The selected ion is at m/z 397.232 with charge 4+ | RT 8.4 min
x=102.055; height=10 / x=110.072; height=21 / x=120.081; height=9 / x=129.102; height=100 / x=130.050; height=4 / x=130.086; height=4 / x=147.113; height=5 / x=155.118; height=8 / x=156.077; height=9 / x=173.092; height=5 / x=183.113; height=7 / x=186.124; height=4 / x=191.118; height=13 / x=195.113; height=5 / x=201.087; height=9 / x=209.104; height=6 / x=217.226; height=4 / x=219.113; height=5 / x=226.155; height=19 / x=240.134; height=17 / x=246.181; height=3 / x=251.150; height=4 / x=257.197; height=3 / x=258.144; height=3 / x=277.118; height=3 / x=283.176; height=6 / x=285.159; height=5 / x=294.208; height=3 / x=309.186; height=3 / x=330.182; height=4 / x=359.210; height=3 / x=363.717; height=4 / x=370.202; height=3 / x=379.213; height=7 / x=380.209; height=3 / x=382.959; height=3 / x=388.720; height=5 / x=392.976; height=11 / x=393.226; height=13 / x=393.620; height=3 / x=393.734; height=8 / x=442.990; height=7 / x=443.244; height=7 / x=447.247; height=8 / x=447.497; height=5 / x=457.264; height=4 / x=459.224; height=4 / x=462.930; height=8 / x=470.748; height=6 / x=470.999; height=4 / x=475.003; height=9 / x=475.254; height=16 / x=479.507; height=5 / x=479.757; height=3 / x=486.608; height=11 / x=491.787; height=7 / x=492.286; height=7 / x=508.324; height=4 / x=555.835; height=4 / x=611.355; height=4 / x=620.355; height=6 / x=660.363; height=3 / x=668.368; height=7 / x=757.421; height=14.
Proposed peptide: KAFEKPKPGKGKAEA
Certainty: 0.99
Close rivals: none in contention
Modified residues: none | Elemental formula: C72H120N20O20 | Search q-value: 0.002 | Neutral mass: 1584.899 Da | Stretches of unproven order: P6-K7, G11-A15
Matched peaks: 475.254 (y5), 660.363 (y7), 757.421 (y8), 379.213 (y8^2+), 491.787 (y10^2+), 555.835 (y11^2+), 620.355 (y12^2+), 462.930 (y13^3+), 486.608 (y14^3+), 492.286 (b9^2+), 201.087 (y2-H2O), 611.355 (y12-H2O^2+), 183.113 (b2-NH3), 330.182 (b3-NH3), 459.224 (b4-NH3), 392.976 (parent-NH3^4+), 283.176 (int(KPG)), 508.324 (int(PKPGK)), 102.055 (imm(E)), 120.081 (imm(F)), 393.226 (parent-NH3^4+ M+1)

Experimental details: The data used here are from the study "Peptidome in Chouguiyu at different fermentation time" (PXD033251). This sample is of Siniperca chuatsi origin. The study profiles the peptidome of Chouguiyu, a traditional fermented mandarin fish, after 0, 4 and 8 days of fermentation, with three samples per time point. It aims to identify ACE inhibitory peptides, their precursor proteins, and the microbes whose proteases may form them. Sample details: material: fermented fish (Chouguiyu); treatment: spontaneous fermentation; time: 8 days fermentation; extract: peptide extract (0.01 M HCl, ethanol deproteinised). Digestion enzyme: none used. Fragmentation: HCD; instrument: Q Exactive HF.